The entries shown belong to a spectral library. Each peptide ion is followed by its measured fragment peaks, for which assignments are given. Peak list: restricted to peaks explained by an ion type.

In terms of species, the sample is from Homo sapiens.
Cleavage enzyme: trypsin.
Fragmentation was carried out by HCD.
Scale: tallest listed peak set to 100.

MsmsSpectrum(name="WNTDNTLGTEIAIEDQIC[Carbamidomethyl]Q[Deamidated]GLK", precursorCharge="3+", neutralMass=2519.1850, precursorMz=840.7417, ms2=[(101.072, 9, "Q immonium"), (102.056, 34, "E immonium"), (129.104, 19, "y1-H2O"), (130.087, 45, "y1-NH3"), (133.044, 7, "C(cam) immonium"), (147.114, 75, "y1"), (157.135, 35, "internal IA-CO"), (159.093, 34, "W immonium"), (185.130, 35, "internal IA"), (197.130, 13, "internal TL-H2O"), (213.088, 6, "internal TE-H2O"), (215.140, 34, "internal TL"), (216.099, 6, "internal NT"), (231.100, 8, "internal TE"), (242.151, 8, "internal QI"), (243.135, 23, "internal EI"), (244.095, 11, "internal DQ"), (254.151, 9, "internal TLG-H2O"), (270.110, 10, "internal GTE-H2O"), (272.162, 6, "internal TLG"), (284.104, 23, "b2-NH3"), (288.122, 8, "internal GTE"), (301.130, 8, "b2"), (317.220, 57, "y3"), (347.104, 8, "internal C[Carbamidomethyl]Q[Deamidated]G"), (357.180, 7, "internal DQI"), (358.164, 7, "internal IED"), (415.219, 7, "internal TEIA"), (606.294, 100, "y5"), (631.248, 7, "b5"), (714.289, 7, "b6-H2O"), (715.275, 12, "b6-NH3"), (719.382, 48, "y6"), (732.292, 10, "b6"), (828.356, 12, "b7-NH3"), (830.411, 28, "y7-NH3"), (847.431, 21, "y7"), (945.426, 8, "y8-NH3"), (962.468, 91, "y8"), (985.449, 17, "b9-H2O"), (1073.478, 10, "y9-H2O"), (1091.515, 82, "y9"), (1114.483, 24, "b10-H2O"), (1115.481, 37, "b10-NH3"), (1132.486, 33, "b10"), (1204.594, 49, "y10"), (1275.643, 44, "y11"), (1299.580, 9, "b12-NH3")])
Estimated confidence: very high

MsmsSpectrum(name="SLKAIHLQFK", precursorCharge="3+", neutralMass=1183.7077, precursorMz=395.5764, ms2=[(110.072, 13, "H immonium"), (120.081, 8, "F immonium"), (129.102, 51, "y1-H2O"), (130.086, 10, "y1-NH3"), (147.113, 12, "y1"), (173.128, 100, "a2"), (183.113, 3, "b2-H2O"), (200.139, 2, "internal KA"), (201.123, 7, "b2"), (223.156, 2, "internal IH-CO"), (242.150, 8, "internal LQ"), (242.186, 2, "internal LK"), (248.139, 1, "internal QF-CO"), (251.150, 9, "internal IH"), (276.134, 3, "internal QF"), (276.171, 5, "y2-H2O"), (294.181, 20, "y2"), (313.224, 4, "internal LKA"), (322.187, 7, "internal AIH"), (325.703, 7, "b6(2+)"), (329.216, 1, "b3"), (336.695, 16, "y5(2+)"), (364.234, 3, "internal IHL"), (366.565, 2, "y9(3+)"), (379.208, 4, "internal HLQ"), (382.244, 5, "b7(2+)"), (389.219, 2, "internal LQF"), (393.234, 3, "y6(2+)"), (400.255, 7, "b4"), (404.229, 9, "y3-H2O"), (405.212, 10, "y3-NH3"), (422.239, 6, "y3"), (428.755, 6, "y7(2+)"), (435.272, 4, "internal AIHL"), (446.273, 2, "b8(2+)"), (450.281, 7, "internal KAIH"), (484.289, 5, "y8-NH3(2+)"), (492.295, 4, "internal IHLQ"), (492.802, 18, "y8(2+)"), (513.339, 4, "b5"), (526.278, 3, "internal HLQF"), (535.322, 23, "y4"), (650.399, 7, "b6"), (672.382, 17, "y5"), (763.479, 2, "b7"), (785.465, 8, "y6"), (856.501, 13, "y7")])
Estimated confidence: very high